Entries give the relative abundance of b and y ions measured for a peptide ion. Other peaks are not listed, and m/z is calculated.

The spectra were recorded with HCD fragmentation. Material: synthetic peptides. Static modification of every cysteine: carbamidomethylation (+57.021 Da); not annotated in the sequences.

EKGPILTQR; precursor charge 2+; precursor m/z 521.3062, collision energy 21
784.468	1000 <y7>
456.785	180 <y8(2+)>
727.446	170 <y6>
258.145	130 <b2>
517.309	130 <y4>
404.225	120 <y3>
315.166	80 <b3>
392.737	20 <y7(2+)>
525.303	20 <b5>
867.493	20 <b8>
175.119	10 <y1>

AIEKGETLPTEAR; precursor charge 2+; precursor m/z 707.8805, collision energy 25
973.495	1000 <y9>
615.820	650 <y11(2+)>
551.299	590 <y10(2+)>
573.299	560 <y5>
787.431	290 <y7>
246.156	210 <y2>
185.128	200 <b2>
686.383	180 <y6>
842.462	180 <b8>
628.330	160 <b6>
916.473	150 <y8>
314.171	140 <b3>
1101.590	120 <y10>
1230.632	110 <y11>
442.266	100 <b4>
729.378	90 <b7>
1169.605	90 <b11>
499.287	80 <b5>
672.362	80 <y12(2+)>
175.119	50 <y1>
375.199	10 <y3>
476.246	10 <y4>
1240.642	10 <b12>

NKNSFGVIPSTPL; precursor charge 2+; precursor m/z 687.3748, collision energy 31
229.155	1000 <y2>
860.462	280 <b8>
514.287	250 <y5>
747.378	130 <b7>
1145.595	110 <b11>
330.202	90 <y3>
627.371	70 <y6>
243.145	30 <b2>
357.188	20 <b3>
1044.547	20 <b10>
444.220	10 <b4>
479.261	10 <b9(2+)>
591.289	10 <b5>
648.310	10 <b6>
957.515	10 <b9>

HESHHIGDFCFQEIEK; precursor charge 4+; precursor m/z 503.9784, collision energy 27
457.199	1000 <b8(2+)>
610.749	960 <b10(2+)>
530.733	900 <b9(2+)>
793.409	570 <y6>
646.341	510 <y5>
518.282	450 <y4>
684.283	190 <b11(2+)>
147.113	180 <y1>
389.239	170 <y3>
371.175	140 <b6(2+)>
276.155	120 <y2>
812.833	110 <b13(2+)>
267.109	100 <b2>
748.312	80 <b12(2+)>
314.633	40 <b5(2+)>
397.208	40 <y6(2+)>
399.686	40 <b7(2+)>
741.343	40 <b6>
542.225	30 <b13(3+)>
913.391	30 <b8>
354.158	20 <b9(3+)>

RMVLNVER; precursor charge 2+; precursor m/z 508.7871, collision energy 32
175.119	1000 <y1>
842.455	560 <b7>
860.466	440 <y7>
614.344	320 <b5>
713.413	220 <b6>
729.425	220 <y6>
630.357	120 <y5>
387.217	90 <b3>
517.273	50 <y4>
304.162	40 <y2>
288.149	30 <b2>
307.676	30 <b5(2+)>
403.230	30 <y3>
357.210	20 <b6(2+)>

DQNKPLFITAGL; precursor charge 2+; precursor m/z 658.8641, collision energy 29
189.123	1000 <y2>
843.436	901 <b7>
956.520	835 <b8>
260.160	571 <y3>
244.093	517 <b2>
361.208	517 <y4>
132.102	461 <y1>
529.287	461 <b9(2+)>
1057.568	341 <b9>
696.367	297 <b6>
593.317	231 <b11(2+)>
422.222	187 <b7(2+)>
474.292	187 <y5>
478.764	176 <b8(2+)>
486.231	176 <b4>
1128.605	176 <b10>
1185.626	176 <b11>
831.497	121 <y8>
1073.635	121 <y10>
358.136	110 <b3>
564.806	77 <b10(2+)>
621.361	44 <y6>